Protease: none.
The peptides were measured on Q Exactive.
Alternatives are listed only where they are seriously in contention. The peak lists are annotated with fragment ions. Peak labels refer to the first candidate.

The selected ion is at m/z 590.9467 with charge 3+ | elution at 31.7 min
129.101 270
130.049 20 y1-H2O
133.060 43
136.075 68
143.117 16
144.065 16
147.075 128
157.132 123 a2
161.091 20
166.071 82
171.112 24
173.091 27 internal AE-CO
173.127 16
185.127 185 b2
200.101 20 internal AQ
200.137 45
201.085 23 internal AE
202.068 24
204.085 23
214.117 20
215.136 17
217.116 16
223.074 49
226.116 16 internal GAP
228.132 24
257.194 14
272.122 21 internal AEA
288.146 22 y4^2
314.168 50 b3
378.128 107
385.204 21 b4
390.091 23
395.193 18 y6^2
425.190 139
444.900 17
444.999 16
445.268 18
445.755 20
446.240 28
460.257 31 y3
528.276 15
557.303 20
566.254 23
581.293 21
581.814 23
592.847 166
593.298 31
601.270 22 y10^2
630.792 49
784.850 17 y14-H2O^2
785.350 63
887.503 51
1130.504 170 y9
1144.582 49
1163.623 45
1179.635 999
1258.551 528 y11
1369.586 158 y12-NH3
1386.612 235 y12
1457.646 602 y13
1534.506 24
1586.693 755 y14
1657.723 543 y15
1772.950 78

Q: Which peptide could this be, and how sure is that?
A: IAEAQGAPEDVDDRRE
Estimated probability: 99%
Could also be: nothing close

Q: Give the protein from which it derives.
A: Neuropeptide-Like Protein (nlp-9, H2KZL2), residues 26 to 41.

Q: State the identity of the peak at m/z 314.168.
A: m/z 314.168, ion b3, the first 3 residues (IAE), charge 1+.

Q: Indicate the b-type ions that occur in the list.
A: b2, b3 and b4.